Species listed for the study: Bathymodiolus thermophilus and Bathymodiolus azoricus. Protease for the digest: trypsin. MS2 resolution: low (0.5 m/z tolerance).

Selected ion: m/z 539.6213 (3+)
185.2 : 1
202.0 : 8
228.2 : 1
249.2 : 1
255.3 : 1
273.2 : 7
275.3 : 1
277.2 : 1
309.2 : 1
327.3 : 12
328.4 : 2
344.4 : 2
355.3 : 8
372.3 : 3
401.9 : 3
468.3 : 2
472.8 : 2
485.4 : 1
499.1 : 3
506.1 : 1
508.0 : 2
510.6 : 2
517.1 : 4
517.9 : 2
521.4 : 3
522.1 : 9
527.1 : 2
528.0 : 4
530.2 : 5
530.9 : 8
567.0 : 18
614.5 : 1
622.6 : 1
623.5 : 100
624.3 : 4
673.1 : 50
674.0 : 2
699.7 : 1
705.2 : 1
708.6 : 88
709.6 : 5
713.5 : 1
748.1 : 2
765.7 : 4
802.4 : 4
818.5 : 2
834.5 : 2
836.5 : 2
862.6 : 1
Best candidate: SNAVLVEATGVDADKK [99%]
PTMs: none | Formula: C68H117N19O26 | Theoretical neutral mass: 1615.8417 Da | Error: +0.2 ppm | Backbone bonds with an ion: 6 of 15 | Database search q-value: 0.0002 | Neutral mass: 1615.842 Da | Residues whose order the peaks leave open: V6-V11, D12-K16
Explained peaks:
567.0 y11^2
623.5 y12^2
673.1 y13^2
708.6 y14^2
765.7 y15^2
202.0 b2
273.2 b3
521.4 b11^2
355.3 b4-NH3
468.3 b5-NH3